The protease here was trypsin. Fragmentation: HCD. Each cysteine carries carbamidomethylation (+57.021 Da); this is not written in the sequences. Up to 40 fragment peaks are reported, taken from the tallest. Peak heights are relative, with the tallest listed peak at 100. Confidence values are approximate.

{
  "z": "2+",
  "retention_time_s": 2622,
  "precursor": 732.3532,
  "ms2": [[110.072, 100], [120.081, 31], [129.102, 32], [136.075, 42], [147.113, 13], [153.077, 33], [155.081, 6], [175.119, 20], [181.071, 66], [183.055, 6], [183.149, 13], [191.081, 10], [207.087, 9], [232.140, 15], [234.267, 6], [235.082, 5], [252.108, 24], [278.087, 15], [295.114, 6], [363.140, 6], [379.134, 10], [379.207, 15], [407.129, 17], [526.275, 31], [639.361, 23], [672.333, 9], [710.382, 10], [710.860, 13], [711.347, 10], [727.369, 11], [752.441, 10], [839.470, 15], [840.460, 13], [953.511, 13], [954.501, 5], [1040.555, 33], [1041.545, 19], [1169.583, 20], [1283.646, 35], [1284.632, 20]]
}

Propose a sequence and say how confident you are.
1) (+43.01)-HNESNSILFFGR [0.99]

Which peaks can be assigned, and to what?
{"110.072": "imm. H", "120.081": "imm. F", "153.077": "a1", "175.119": "y1", "181.071": "b1", "232.140": "y2", "278.087": "b2-NH3", "295.114": "b2", "379.207": "y3", "407.129": "b3-NH3", "526.275": "y4", "639.361": "y5", "752.441": "y6", "839.470": "y7", "953.511": "y8", "1040.555": "y9", "1169.583": "y10", "1283.646": "y11"}

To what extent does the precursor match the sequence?
Calculated m/z: 732.3549; error: -2.4 ppm.

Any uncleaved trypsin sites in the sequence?
No site was missed.

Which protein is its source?
Serpin B13 (SERPINB13, Q9UIV8), residues 376 to 387.

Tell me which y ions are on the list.
y1, y2, y3, y4, y5, y6, y7, y8, y9, y10 and y11.